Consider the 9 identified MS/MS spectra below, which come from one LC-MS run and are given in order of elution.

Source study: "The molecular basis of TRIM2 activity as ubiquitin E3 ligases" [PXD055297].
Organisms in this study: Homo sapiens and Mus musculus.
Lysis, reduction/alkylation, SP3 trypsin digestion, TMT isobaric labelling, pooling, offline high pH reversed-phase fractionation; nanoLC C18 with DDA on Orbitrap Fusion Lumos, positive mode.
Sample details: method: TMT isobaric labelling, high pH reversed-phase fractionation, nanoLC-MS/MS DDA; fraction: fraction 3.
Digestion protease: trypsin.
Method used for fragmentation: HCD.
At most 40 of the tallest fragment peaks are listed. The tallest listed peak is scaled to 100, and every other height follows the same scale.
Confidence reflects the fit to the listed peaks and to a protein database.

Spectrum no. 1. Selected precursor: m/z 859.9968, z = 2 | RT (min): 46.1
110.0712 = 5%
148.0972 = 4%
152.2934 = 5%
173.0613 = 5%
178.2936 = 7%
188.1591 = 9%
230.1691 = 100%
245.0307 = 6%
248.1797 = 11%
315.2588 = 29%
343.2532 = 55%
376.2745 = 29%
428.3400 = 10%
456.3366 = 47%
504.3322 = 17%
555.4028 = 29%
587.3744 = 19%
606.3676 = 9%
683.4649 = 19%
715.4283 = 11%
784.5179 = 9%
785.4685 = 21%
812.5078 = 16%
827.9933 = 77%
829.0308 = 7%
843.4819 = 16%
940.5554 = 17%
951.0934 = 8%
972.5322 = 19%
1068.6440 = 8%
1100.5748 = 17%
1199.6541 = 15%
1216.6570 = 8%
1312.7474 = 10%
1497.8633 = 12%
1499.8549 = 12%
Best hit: [+229.1629]-LLVQEQQM[+15.9949]QK[+229.1629] - high
Molecular formula: C69[13C]8H133N17[15N]2O22S; Monoisotopic mass: 1717.9802 Da; Explained intensity: 73%
Assigned peaks: whole tag (230.1691) | a1 (315.2588) | b1 (343.2532) | y1 (376.2745) | a2 (428.3400) | b2 (456.3366) | y2 (504.3322) | b3 (555.4028) | b4 (683.4649) | y4-CH4SO (715.4283) | b5 (812.5078) | prec-CH4SO++ (827.9933) | y5-CH4SO (843.4819) | b6 (940.5554) | y6-CH4SO (972.5322) | y8-CH4SO (1199.6541)

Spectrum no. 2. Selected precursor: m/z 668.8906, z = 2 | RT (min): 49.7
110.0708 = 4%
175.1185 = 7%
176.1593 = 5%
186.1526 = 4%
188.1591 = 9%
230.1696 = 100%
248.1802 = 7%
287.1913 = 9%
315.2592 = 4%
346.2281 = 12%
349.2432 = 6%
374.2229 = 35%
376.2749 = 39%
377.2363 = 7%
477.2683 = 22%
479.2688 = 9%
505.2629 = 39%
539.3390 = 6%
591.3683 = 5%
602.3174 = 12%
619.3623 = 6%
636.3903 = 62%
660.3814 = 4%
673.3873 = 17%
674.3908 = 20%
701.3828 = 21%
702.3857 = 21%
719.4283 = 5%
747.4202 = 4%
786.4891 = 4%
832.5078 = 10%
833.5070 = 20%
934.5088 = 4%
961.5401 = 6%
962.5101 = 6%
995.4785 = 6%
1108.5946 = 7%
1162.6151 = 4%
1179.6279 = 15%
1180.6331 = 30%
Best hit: [+229.1629]-GSMPVPYK[+229.1629] - high
Molecular formula: C56[13C]8H103N11[15N]2O15S; Monoisotopic mass: 1335.7626 Da; Explained intensity: 64%
Assigned peaks: whole tag (230.1696) | b1 (287.1913) | a2 (346.2281) | b2 (374.2229) | y1 (376.2749) | a3 (477.2683) | b3 (505.2629) | y2 (539.3390) | b4 (602.3174) | y3-NH3 (619.3623) | y3 (636.3903) | a5 (673.3873) | b5 (701.3828) | y5 (832.5078)
Further peaks fit a co-eluting peptide: [+229.1629]-FTIQNEK[+229.1629] [z=2] - b3 (591.3683) | b4 (719.4283) | y4 (747.4202) | b6 (962.5101)

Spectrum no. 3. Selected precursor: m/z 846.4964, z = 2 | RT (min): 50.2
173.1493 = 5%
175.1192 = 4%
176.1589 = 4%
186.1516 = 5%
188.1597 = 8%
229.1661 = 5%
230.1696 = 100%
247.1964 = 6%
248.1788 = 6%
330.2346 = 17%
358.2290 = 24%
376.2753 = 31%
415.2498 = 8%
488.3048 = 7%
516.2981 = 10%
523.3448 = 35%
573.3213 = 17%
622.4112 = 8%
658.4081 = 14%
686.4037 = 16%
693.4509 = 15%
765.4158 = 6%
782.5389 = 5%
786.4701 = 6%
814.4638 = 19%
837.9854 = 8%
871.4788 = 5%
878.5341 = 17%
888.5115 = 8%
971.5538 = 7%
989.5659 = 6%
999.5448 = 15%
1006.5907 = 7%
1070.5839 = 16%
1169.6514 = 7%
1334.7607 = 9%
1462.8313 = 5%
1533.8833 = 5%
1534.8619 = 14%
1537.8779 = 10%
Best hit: [+229.1629]-QGTGLQGQAVFK[+229.1629] - high
Molecular formula: C70[13C]8H128N18[15N]2O21; Monoisotopic mass: 1690.9772 Da; Explained intensity: 82%
Assigned peaks: whole tag (230.1696) | a1 (330.2346) | b1 (358.2290) | y1 (376.2753) | b2 (415.2498) | a3 (488.3048) | b3 (516.2981) | y2 (523.3448) | b4 (573.3213) | y3 (622.4112) | a5 (658.4081) | b5 (686.4037) | y4 (693.4509) | a6 (786.4701) | b6 (814.4638) | prec-NH3++ (837.9854) | b7 (871.4788) | y6 (878.5341) | a8 (971.5538) | y7-NH3 (989.5659) | b8 (999.5448) | y7 (1006.5907) | b9 (1070.5839) | b10 (1169.6514) | y11 (1334.7607)

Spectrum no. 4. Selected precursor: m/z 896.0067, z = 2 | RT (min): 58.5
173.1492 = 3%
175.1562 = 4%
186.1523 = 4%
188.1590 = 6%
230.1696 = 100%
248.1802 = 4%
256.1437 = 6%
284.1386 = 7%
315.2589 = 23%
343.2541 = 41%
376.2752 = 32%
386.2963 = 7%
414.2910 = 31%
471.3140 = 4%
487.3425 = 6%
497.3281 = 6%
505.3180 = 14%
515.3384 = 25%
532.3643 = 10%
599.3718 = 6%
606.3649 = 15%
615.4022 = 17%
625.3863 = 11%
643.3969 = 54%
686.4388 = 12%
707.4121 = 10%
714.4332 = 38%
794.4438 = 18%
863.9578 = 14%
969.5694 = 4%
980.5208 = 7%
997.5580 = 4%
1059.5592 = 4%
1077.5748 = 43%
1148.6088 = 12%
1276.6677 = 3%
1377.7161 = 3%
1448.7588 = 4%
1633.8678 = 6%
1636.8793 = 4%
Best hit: [+229.1629]-LATQAPWSTTEK[+229.1629] - high
Molecular formula: C75[13C]8H133N17[15N]2O24; Monoisotopic mass: 1789.9980 Da; Explained intensity: 89%
Assigned peaks: whole tag (230.1696) | int(PW-CO) (256.1437) | int(PW) (284.1386) | a1 (315.2589) | b1 (343.2541) | y1 (376.2752) | a2 (386.2963) | b2 (414.2910) | a3 (487.3425) | b3-H2O (497.3281) | y2 (505.3180) | b3 (515.3384) | y3 (606.3649) | a4 (615.4022) | b4-H2O (625.3863) | b4 (643.3969) | a5 (686.4388) | y4 (707.4121) | b5 (714.4332) | y5 (794.4438) | a7 (969.5694) | y6 (980.5208) | b7 (997.5580) | y7-H2O (1059.5592) | y7 (1077.5748) | y8 (1148.6088) | y9 (1276.6677) | y10 (1377.7161) | y11 (1448.7588)

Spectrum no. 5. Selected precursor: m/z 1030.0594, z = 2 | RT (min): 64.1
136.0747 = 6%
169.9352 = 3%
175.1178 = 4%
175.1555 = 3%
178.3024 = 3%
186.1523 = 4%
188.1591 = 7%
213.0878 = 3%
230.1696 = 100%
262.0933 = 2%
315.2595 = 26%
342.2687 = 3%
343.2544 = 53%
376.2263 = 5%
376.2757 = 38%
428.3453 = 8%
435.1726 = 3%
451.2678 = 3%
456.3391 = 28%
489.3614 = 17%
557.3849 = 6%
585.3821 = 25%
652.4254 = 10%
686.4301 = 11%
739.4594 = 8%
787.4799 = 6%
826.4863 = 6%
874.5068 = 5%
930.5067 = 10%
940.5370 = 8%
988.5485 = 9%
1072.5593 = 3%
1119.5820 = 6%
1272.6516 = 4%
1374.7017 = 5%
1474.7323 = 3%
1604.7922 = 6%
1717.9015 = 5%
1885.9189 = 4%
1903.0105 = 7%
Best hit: [+229.1629]-LIETTSNMNSSYIK[+229.1629] - high
Molecular formula: C84[13C]8H153N19[15N]2O29S; Monoisotopic mass: 2058.1073 Da; Explained intensity: 82%
Assigned peaks: imm(Y) (136.0747) | whole tag (230.1696) | a1 (315.2595) | b1 (343.2544) | y1 (376.2757) | a2 (428.3453) | b2 (456.3391) | y2 (489.3614) | a3 (557.3849) | b3 (585.3821) | y3 (652.4254) | b4 (686.4301) | y4 (739.4594) | b5 (787.4799) | y5 (826.4863) | b6 (874.5068) | y6 (940.5370) | b7 (988.5485) | b8 (1119.5820) | y9 (1272.6516) | y11 (1474.7323)

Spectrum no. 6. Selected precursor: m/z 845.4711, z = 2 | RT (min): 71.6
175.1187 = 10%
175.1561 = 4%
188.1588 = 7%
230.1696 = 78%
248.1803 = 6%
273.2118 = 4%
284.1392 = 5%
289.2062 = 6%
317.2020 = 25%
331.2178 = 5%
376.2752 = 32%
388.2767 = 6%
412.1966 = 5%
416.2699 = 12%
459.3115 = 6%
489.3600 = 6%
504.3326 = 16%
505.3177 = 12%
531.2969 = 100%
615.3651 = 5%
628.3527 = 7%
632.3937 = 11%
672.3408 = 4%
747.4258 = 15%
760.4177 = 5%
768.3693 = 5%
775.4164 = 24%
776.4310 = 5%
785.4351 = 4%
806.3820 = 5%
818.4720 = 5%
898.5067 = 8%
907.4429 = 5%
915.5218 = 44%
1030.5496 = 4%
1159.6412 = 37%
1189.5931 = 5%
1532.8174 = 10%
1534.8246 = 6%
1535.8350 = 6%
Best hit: [+229.1629]-SVDPFPWQQK[+229.1629] - high
Molecular formula: C74[13C]8H122N16[15N]2O20; Monoisotopic mass: 1688.9292 Da; Explained intensity: 78%
Assigned peaks: whole tag (230.1696) | int(PW) (284.1392) | a1 (289.2062) | b1 (317.2020) | y1 (376.2752) | a2 (388.2767) | int(PWQ) (412.1966) | b2 (416.2699) | y2 (504.3326) | b3 (531.2969) | y3-NH3 (615.3651) | b4 (628.3527) | y3 (632.3937) | a5 (747.4258) | b5 (775.4164) | y4 (818.4720) | y5-NH3 (898.5067) | y5 (915.5218) | y7 (1159.6412)

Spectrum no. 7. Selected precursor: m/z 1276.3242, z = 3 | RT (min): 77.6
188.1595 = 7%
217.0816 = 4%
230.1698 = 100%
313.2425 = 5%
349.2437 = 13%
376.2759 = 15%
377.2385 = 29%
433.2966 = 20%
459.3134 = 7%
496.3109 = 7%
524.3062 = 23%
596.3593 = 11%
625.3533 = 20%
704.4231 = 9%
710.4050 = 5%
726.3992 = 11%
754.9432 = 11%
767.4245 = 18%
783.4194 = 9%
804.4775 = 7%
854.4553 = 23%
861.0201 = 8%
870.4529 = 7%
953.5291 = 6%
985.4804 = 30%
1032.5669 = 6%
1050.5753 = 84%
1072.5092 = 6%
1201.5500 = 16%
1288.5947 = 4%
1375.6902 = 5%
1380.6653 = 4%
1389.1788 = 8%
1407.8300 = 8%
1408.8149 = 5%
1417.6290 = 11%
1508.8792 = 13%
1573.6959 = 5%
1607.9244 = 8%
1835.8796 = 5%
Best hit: [+229.1629]-FFTTGSDSESESSLSGEELVTK[+229.1629]PVSGNYGK[+229.1629] - high
Molecular formula: C159[13C]12H267N36[15N]3O59; Monoisotopic mass: 3825.9405 Da; Explained intensity: 94%
Assigned peaks: int(SE) (217.0816) | whole tag (230.1698) | a1 (349.2437) | y1 (376.2759) | b1 (377.2385) | y2 (433.2966) | int(TK[+229.1629]) (459.3134) | a2 (496.3109) | b2 (524.3062) | y3 (596.3593) | b3 (625.3533) | y9++ (704.4231) | y4 (710.4050) | b4 (726.3992) | y10++ (754.9432) | y5 (767.4245) | b5 (783.4194) | y11++ (804.4775) | y6 (854.4553) | y12++ (861.0201) | b6 (870.4529) | y7 (953.5291) | b7 (985.4804) | y8-H2O (1032.5669) | y8 (1050.5753) | b8 (1072.5092) | b9 (1201.5500) | b10 (1288.5947) | b22-NH3++ (1380.6653) | b22++ (1389.1788) | y9 (1407.8300) | b11 (1417.6290) | y10 (1508.8792) | b13-H2O (1573.6959)

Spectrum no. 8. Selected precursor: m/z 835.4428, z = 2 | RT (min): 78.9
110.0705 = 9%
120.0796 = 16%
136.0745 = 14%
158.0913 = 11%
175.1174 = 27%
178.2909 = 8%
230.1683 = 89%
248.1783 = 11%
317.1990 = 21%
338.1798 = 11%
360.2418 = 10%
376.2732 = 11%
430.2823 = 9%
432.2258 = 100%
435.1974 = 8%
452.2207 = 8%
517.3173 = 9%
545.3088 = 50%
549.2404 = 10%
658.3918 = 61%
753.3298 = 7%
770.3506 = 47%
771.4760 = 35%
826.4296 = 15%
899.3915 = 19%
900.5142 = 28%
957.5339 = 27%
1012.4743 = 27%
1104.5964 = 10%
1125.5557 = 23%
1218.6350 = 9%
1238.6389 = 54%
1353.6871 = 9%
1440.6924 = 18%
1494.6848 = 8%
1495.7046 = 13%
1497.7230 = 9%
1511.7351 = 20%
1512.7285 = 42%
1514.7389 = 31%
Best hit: [+229.1629]-SDLLLEGFNNYR - high
Molecular formula: C72[13C]4H117N18[15N]O23; Monoisotopic mass: 1668.8674 Da; Explained intensity: 78%
Assigned peaks: imm(F) (120.0796) | imm(Y) (136.0745) | y1-NH3 (158.0913) | y1 (175.1174) | whole tag (230.1683) | b1 (317.1990) | y2 (338.1798) | b2 (432.2258) | y3-NH3 (435.1974) | y3 (452.2207) | a3 (517.3173) | b3 (545.3088) | y4-NH3 (549.2404) | b4 (658.3918) | y6-NH3 (753.3298) | y6 (770.3506) | b5 (771.4760) | prec-H2O++ (826.4296) | y7 (899.3915) | b6 (900.5142) | b7 (957.5339) | y8 (1012.4743) | b8 (1104.5964) | y9 (1125.5557) | b9 (1218.6350) | y10 (1238.6389)

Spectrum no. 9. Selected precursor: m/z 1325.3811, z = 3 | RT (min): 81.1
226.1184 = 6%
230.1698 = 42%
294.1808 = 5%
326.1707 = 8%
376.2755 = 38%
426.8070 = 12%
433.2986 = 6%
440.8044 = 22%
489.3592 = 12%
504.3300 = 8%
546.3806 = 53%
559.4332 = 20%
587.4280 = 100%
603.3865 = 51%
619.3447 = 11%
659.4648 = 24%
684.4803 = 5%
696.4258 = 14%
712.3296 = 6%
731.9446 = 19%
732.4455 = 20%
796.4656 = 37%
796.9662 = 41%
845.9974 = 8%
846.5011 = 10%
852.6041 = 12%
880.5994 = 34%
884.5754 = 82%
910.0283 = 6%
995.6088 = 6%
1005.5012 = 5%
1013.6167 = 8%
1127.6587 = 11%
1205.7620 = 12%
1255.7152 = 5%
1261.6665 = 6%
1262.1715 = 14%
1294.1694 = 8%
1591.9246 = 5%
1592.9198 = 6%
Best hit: [+229.1629]-K[+229.1629]PPVPLDWAEVQSQGEANADQQNEPQLGLK[+229.1629] - high
Molecular formula: C167[13C]12H284N43[15N]3O55; Monoisotopic mass: 3973.1154 Da; Explained intensity: 93%
Assigned peaks: int(PQ) (226.1184) | whole tag (230.1698) | int(PPV) (294.1808) | int(PLD) (326.1707) | y1 (376.2755) | b4++ (440.8044) | y2 (489.3592) | y3 (546.3806) | a1 (559.4332) | b1 (587.4280) | b7++ (603.3865) | int(PPVPLD) (619.3447) | y4 (659.4648) | b2 (684.4803) | b8++ (696.4258) | int(PLDWAE) (712.3296) | b9++ (731.9446) | b9++ isotope (732.4455) | b10++ (796.4656) | b10++ isotope (796.9662) | b11++ (845.9974) | b11++ isotope (846.5011) | a4 (852.6041) | b4 (880.5994) | y6 (884.5754) | b12++ (910.0283) | y7-H2O (995.6088) | y7 (1013.6167) | y8 (1127.6587) | b7 (1205.7620) | y9 (1255.7152) | b10 (1591.9246) | b10 isotope (1592.9198)